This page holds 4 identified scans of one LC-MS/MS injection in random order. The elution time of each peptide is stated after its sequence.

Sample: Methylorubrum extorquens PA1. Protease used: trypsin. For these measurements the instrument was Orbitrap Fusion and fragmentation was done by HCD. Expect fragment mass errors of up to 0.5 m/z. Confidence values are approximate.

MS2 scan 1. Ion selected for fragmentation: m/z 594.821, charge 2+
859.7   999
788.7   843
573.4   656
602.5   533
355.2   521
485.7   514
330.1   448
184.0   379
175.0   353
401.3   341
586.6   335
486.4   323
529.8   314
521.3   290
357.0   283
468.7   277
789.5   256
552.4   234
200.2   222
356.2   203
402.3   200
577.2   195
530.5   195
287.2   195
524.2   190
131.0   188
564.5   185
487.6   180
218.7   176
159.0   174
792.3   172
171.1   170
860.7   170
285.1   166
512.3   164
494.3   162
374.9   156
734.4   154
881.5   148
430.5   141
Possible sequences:
* [+43.0058]-SAQASVAEVKR 90%
What each peak is:
131.0  b_1
175.0  y_1
330.1  b_3
401.3  b_4
430.5  y_8++
529.8  y_10++
602.5  y_5
788.7  y_7
789.5  y_7 iso1
859.7  y_8
860.7  y_8 iso1
Recorded at 26.3 min

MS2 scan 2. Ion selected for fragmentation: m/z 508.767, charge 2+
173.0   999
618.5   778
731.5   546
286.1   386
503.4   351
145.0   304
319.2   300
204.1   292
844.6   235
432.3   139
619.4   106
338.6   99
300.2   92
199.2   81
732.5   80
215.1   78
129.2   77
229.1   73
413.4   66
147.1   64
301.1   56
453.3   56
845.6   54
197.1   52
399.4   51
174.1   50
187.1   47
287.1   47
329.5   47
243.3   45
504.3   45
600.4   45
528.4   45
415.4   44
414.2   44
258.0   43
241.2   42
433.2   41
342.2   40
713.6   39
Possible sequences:
* [+43.0058]-ELLDALDGK 90%
What each peak is:
129.2  y_1-H2O
145.0  a_1
147.1  y_1
173.0  b_1
187.1  y_2-NH3
204.1  y_2
286.1  b_2
319.2  y_3
399.4  b_3
415.4  y_4-NH3
432.3  y_4
433.2  y_4 iso1
503.4  y_5
504.3  y_5 iso1
600.4  y_6-H2O
618.5  y_6
619.4  y_6 iso1
731.5  y_7
732.5  y_7 iso1
844.6  y_8
845.6  y_8 iso1
Recorded at 92.3 min

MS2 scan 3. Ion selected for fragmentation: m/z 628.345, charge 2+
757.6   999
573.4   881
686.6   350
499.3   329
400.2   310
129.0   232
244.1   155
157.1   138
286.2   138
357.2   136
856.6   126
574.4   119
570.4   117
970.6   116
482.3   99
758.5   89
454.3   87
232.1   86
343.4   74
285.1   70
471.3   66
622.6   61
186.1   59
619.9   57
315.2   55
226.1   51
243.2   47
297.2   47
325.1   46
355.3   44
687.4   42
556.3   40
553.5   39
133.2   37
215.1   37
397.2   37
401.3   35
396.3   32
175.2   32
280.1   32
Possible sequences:
* [+43.0058]-LENVALPMLGR 85%
* other 15%
What each peak is:
129.0  a_1
157.1  b_1
175.2  y_1
215.1  y_2-NH3
232.1  y_2
286.2  b_2
400.2  b_3
401.3  b_3 iso1
471.3  a_4
482.3  b_4-NH3
499.3  b_4
553.5  b_5-NH3
556.3  y_5-NH3
570.4  b_5
573.4  y_5
574.4  y_5 iso1
686.6  y_6
687.4  y_6 iso1
757.6  y_7
758.5  y_7 iso1
856.6  y_8
970.6  y_9
Recorded at 106.0 min

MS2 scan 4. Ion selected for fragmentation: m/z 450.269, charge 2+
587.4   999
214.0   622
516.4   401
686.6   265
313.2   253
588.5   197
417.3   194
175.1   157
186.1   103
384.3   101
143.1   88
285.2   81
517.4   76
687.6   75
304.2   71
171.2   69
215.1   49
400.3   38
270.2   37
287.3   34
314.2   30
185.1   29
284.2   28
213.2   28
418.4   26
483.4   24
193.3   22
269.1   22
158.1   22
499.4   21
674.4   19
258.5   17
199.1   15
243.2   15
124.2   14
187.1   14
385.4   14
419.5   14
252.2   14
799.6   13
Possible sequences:
* [+43.0058]-GLVAVLER 85%
* other 15%
What each peak is:
158.1  y_1-NH3
175.1  y_1
186.1  a_2
214.0  b_2
285.2  a_3
287.3  y_2-NH3
304.2  y_2
313.2  b_3
384.3  b_4
385.4  b_4 iso1
417.3  y_3
418.4  y_3 iso1
483.4  b_5
499.4  y_4-NH3
516.4  y_4
517.4  y_4 iso1
587.4  y_5
588.5  y_5 iso1
686.6  y_6
687.6  y_6 iso1
Recorded at 91.4 min